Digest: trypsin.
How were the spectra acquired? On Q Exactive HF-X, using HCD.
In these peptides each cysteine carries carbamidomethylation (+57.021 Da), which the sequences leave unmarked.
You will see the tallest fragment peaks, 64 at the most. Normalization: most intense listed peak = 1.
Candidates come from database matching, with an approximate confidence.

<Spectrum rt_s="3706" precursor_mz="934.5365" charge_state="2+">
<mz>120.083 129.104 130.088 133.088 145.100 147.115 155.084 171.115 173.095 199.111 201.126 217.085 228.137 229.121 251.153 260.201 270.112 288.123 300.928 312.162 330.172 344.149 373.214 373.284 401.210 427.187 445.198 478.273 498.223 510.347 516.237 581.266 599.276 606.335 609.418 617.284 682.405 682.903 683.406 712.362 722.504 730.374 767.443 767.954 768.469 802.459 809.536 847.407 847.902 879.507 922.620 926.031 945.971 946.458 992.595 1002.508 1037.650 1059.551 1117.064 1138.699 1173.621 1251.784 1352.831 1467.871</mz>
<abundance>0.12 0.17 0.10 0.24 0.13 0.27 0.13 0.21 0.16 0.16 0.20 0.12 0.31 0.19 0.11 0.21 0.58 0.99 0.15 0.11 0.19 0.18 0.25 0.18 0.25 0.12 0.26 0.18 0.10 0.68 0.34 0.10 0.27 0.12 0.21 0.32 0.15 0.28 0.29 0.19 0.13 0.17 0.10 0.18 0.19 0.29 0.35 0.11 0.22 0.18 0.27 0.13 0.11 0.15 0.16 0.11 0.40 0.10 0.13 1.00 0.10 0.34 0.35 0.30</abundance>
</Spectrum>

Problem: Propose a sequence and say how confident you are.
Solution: ATDLDTLTDLSLVHLIK (99%)

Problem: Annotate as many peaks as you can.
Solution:
m/z 147.115: y1+
m/z 260.201: y2+
m/z 373.284: y3+
m/z 510.347: y4+
m/z 609.418: y5+
m/z 722.504: y6+
m/z 809.536: y7+
m/z 922.620: y8+
m/z 1037.650: y9+
m/z 1138.699: y10+
m/z 1251.784: y11+
m/z 1352.831: y12+
m/z 1467.871: y13+
m/z 173.095: b2+
m/z 288.123: b3+
m/z 401.210: b4+
m/z 516.237: b5+
m/z 617.284: b6+
m/z 730.374: b7+
m/z 946.458: b9+
m/z 129.104: y1-H2O+
m/z 130.088: y1-NH3+
m/z 155.084: b2-H2O+
m/z 270.112: b3-H2O+
m/z 498.223: b5-H2O+
m/z 599.276: b6-H2O+
m/z 712.362: b7-H2O+
m/z 145.100: a2+
m/z 373.214: a4+
m/z 926.031: precursor-NH3++
m/z 201.126: internal LS
m/z 217.085: internal TD
m/z 229.121: internal DL
m/z 251.153: internal HL
m/z 312.162: internal TDL-H2O
m/z 330.172: internal TDL
m/z 344.149: internal DLD
m/z 445.198: internal TDLD